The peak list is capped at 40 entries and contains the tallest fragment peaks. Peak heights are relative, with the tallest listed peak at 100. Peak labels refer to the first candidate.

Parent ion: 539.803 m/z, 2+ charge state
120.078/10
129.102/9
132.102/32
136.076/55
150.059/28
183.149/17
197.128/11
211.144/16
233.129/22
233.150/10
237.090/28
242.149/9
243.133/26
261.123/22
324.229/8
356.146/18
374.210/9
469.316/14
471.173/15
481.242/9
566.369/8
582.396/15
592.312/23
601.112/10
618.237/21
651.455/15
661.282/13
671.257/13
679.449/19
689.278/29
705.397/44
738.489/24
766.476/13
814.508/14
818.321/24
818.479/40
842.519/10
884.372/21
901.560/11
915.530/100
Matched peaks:
150.059  y1+
237.090  y2+
592.312  y5+
705.397  y6+
818.479  y7+
915.530  y8+
261.123  b2+
374.210  b3+
842.519  b7+
233.129  a2+
183.149  PL-CO internal
211.144  PL internal
324.229  PLL internal
469.316  LLKN internal
566.369  PLLKN internal
679.449  PLLKNI internal
136.076  imm(Y)
Match: YPLLKNISM
Confidence in the match: almost certain, 99%
Monoisotopic mass: 1077.5893 Da
Share of listed intensity explained: 56%
Cleavages seen: 6 of 8
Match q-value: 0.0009
Source protein: Protein unc-13 homolog C (UNC13C, Q8NB66)
Organism: Homo sapiens
Precursor neutral mass: 1077.591 Da

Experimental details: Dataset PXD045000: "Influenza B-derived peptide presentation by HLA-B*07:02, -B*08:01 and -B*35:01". The sample material stems from Homo sapiens. Experimental condition: strain: C1R.B*07:02; material: B-lymphoblastoid cells; genotype: transfected with HLA-B*07:02; treatment: uninfected; extract: HLA class I peptides immunopurified with W6/32 antibody; fraction: pool 4. No protease digestion was performed before the peptides were measured. Measured on Q Exactive.